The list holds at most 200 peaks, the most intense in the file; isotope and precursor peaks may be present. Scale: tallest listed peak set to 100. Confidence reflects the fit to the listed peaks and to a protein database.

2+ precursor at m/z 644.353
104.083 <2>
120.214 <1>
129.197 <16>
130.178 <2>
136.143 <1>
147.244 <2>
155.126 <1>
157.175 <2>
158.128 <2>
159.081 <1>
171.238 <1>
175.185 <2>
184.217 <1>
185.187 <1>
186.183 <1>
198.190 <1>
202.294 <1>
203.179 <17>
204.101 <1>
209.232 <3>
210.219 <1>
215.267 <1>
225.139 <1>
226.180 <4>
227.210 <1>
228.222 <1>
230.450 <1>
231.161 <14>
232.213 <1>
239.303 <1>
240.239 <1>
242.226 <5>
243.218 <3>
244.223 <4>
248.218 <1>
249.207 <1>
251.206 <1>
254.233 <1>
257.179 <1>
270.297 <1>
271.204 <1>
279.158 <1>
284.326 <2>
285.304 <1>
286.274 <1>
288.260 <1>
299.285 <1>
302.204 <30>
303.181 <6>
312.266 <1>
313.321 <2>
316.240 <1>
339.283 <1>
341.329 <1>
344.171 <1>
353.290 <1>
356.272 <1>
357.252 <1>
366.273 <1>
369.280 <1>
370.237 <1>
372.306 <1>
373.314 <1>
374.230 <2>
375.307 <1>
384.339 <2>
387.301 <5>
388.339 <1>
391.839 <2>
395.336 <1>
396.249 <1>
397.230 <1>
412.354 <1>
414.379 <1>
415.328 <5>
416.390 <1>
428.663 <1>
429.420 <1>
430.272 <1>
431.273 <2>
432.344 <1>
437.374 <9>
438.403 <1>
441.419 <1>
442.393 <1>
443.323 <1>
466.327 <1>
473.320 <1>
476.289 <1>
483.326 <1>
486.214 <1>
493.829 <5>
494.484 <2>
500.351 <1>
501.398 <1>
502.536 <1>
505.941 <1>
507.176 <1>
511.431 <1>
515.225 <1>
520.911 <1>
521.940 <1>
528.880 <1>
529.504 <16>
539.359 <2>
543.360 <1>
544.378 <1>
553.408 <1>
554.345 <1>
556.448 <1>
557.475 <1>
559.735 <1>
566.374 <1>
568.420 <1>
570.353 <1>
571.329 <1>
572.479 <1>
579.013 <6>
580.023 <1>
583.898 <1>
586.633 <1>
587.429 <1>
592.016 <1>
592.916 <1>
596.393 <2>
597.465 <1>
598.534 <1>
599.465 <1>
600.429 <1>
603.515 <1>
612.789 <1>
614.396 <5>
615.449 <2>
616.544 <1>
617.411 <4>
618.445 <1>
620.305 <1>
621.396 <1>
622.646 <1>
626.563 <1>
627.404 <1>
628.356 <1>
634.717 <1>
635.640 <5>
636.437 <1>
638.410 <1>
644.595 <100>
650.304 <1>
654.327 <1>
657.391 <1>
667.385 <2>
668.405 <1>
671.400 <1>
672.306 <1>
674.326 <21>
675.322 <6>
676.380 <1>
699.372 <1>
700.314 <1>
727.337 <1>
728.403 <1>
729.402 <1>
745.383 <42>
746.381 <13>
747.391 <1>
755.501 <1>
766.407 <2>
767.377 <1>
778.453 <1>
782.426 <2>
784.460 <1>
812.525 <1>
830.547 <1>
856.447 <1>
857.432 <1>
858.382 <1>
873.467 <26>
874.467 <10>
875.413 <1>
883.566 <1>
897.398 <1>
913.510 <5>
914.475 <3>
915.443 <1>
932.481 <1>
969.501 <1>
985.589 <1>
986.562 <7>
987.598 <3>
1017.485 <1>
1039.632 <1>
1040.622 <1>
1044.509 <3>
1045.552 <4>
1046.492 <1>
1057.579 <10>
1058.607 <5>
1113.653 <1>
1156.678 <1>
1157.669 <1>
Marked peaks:
| m/z | ion |
|---|---|
| 303.181 | y(2) +QR |
| 674.326 | y(5) +GWQ |
| 745.383 | y(6) +A |
| 873.467 | y(7) +K |
| 986.562 | y(8) +L |
| 1057.579 | y(9) +A |
| 1156.678 | y(10) +V |
| 671.400 | b(7) |
| 856.447 | y(7)-NH3 |
| 397.230 | b(4)-H2O |
| 746.381 | y(6) iso1 |
| 747.391 | y(6) iso2 |
| 874.467 | y(7) iso1 |
Sequence: MVALKAGWQQR, probable
Modifications: none
Theoretical neutral mass: 1286.6918 Da
Explained intensity: 26%
Precursor neutral mass: 1286.691 Da

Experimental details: Experimental condition: run type: standard. Ion dissociation was performed by HCD. Material: synthetic peptides.